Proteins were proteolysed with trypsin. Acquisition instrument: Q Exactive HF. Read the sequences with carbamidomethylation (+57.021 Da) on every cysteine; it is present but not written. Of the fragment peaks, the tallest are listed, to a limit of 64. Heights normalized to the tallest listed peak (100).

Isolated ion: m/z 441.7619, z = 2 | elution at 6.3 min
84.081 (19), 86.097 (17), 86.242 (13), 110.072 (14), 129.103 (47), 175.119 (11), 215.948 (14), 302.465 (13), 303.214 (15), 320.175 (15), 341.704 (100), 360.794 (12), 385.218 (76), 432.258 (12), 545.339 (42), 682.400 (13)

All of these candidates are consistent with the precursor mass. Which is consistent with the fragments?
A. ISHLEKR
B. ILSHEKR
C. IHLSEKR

Option A. Count of matched b and y ions: 7 for A, 4 for B and 4 for C.

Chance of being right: 99%
Interpreted peaks:
84.081 → imm. K-NH3
86.097 → imm. L/I
110.072 → imm. H
175.119 → y_1
303.214 → y_2
320.175 → b_3-H2O
341.704 → y_5++
385.218 → y_6++
432.258 → y_3
545.339 → y_4
682.400 → y_5